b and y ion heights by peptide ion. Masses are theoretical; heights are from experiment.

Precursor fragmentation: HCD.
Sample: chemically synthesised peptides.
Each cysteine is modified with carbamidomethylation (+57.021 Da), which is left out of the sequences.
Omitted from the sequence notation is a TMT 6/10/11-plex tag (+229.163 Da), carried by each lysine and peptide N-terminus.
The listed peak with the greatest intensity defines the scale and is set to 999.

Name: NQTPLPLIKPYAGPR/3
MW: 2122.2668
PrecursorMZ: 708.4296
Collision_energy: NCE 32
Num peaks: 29
175.119 120 y1+
272.172 60 y2+
329.193 50 y3+
344.213 180 b1+
400.230 30 y4+
472.272 250 b2+
509.306 130 y7++
563.294 20 y5+
565.848 120 y8++
573.319 490 b3+
622.390 20 y9++
660.346 609 y6+
670.916 819 y10++
727.458 40 y11++
732.471 999 b9++
775.985 500 y12++
783.456 460 b5+
826.508 200 y13++
862.529 70 b11++
890.538 140 y14++
898.048 100 b12++
926.558 80 b13++
993.593 100 b7+
1017.604 180 y7+
1106.677 40 b8+
1130.688 110 y8+
1243.772 50 y9+
1340.825 220 y10+
1550.962 80 y12+

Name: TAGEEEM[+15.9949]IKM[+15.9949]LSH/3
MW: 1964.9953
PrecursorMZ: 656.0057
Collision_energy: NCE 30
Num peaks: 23
156.077 999 y1+
243.109 579 y2+
331.218 40 b1+
356.193 100 y3+
402.255 50 b2+
430.747 90 y5++
459.276 30 b3+
487.289 70 y6++
503.228 110 y4+
560.806 60 y7++
588.319 190 b4+
625.328 110 y8++
689.849 40 y9++
717.362 240 b5+
732.394 470 b9++
805.912 260 b10++
818.400 50 y12++
846.404 270 b6+
860.486 180 y5+
862.454 420 b11++
905.970 709 b12++
993.440 150 b7+
1106.524 40 b8+

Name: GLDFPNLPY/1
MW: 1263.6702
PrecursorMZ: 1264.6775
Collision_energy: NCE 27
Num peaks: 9
279.134 20 y2+
400.276 30 b2+
515.303 340 b3+
603.314 40 y5+
662.371 360 b4+
750.382 40 y6+
759.424 30 b5+
873.467 280 b6+
986.551 999 b7+

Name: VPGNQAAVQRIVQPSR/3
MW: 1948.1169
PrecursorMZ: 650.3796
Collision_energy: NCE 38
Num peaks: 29
175.119 589 y1+
262.151 40 y2+
329.239 999 b1+
359.204 310 y3+
426.291 20 b2+
483.313 260 b3+
487.262 110 y4+
492.291 10 y8++
541.825 10 y9++
577.344 40 y10++
586.331 180 y5+
597.356 270 b4+
612.862 30 y11++
625.862 70 b10++
676.891 30 y12++
682.404 130 b11++
699.415 210 y6+
725.414 150 b5+
731.938 30 b12++
733.913 30 y13++
762.424 60 y14++
795.968 40 b13++
796.451 130 b6+
810.950 509 y15++
855.516 10 y7+
867.489 110 b7+
888.010 40 b15++
966.557 200 b8+
1466.819 20 y13+